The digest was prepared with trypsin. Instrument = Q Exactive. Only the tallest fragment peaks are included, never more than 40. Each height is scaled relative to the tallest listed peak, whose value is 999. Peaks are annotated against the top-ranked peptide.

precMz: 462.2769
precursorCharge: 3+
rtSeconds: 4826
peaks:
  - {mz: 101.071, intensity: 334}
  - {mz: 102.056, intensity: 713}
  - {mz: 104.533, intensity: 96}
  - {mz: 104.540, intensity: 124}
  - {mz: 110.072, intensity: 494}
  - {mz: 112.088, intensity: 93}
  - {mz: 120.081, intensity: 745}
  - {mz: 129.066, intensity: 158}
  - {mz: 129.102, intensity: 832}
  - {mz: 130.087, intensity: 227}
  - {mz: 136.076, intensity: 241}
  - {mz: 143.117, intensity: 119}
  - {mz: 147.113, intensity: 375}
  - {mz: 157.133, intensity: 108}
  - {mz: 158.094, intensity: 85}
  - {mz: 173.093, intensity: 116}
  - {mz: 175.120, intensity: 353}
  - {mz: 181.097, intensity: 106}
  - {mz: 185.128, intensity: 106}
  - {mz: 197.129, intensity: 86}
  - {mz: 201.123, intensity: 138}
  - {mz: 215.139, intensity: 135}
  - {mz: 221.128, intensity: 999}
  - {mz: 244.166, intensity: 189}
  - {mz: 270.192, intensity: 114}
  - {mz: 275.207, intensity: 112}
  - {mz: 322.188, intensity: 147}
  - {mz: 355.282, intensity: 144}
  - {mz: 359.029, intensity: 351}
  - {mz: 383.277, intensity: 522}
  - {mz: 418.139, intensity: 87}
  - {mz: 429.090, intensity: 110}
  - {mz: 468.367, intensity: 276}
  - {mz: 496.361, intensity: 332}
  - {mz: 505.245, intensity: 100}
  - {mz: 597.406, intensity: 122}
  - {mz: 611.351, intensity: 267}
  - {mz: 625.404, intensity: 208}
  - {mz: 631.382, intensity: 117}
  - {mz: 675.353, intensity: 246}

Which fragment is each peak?
  147.113 y1
  275.207 y2
  631.382 y6
  270.192 b2
  383.277 b3
  496.361 b4
  625.404 b5
  129.102 y1-H2O
  130.087 y1-NH3
  611.351 b11-NH3²⁺
  355.282 a3
  468.367 a4
  597.406 a5
  102.056 E immonium
  112.088 R-NH3 immonium

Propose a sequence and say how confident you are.
* RLLIEEGADIKK, 99%

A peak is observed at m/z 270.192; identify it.
m/z: 270.192 | Ion: b2 | Description: the first 2 residues (RL), charge 1+

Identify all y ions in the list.
y1, y2 and y6.

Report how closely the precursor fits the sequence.
By calculation the m/z is 462.2768, which means an error of +0.2 ppm.

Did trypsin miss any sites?
2, located after R1 and K11.